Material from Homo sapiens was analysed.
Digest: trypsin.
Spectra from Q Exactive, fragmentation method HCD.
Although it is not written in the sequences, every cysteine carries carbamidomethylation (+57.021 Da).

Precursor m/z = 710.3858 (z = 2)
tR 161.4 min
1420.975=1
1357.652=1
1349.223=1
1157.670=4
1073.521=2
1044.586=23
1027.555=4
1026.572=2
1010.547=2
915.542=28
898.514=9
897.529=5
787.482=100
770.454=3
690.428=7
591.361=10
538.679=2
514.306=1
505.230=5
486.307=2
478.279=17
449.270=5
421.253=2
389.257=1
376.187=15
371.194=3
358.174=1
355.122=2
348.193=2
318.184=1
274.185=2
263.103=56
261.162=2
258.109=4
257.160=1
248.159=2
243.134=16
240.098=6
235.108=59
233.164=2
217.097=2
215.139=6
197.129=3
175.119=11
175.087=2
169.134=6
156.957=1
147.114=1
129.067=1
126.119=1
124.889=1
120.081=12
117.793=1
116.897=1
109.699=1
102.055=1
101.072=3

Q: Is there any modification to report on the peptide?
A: Nope.

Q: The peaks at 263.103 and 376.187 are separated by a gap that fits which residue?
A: Peak-to-peak difference 113.084; matches leucine or isoleucine (L/I), residue mass 113.084.

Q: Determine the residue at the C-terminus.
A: The residue is arginine (R).

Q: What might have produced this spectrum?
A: DFLEQPVLGFVR [secure, 99%]

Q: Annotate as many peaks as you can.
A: 175.12 [y1+], 274.19 [y2+], 421.25 [y3+], 478.28 [y4+], 591.36 [y5+], 690.43 [y6+], 787.48 [y7+], 915.54 [y8+], 1044.59 [y9+], 1157.67 [y10+], 263.10 [b2+], 376.19 [b3+], 505.23 [b4+], 257.16 [y2-NH3+], 770.45 [y7-NH3+], 898.51 [y8-NH3+], 1026.57 [y9-H2O+], 1027.56 [y9-NH3+], 358.17 [b3-H2O+], 235.11 [a2+], 348.19 [a3+], 169.13 [internal-PV-CO], 197.13 [internal-PV], 215.14 [internal-LE-CO], 233.16 [internal-FL-CO], 240.10 [internal-EQ-H2O], 243.13 [internal-LE], 258.11 [internal-EQ], 261.16 [internal-FL], 318.18 [internal-LGF], 371.19 [internal-LEQ], 514.31 [internal-PVLGF], 101.07 [imm(Q)], 102.06 [imm(E)], 120.08 [imm(F)]

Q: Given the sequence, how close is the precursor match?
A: Theoretical m/z 710.3852; mass error +0.9 ppm.

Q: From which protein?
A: Band 3 anion transport protein (SLC4A1, P02730), residues 235 to 246.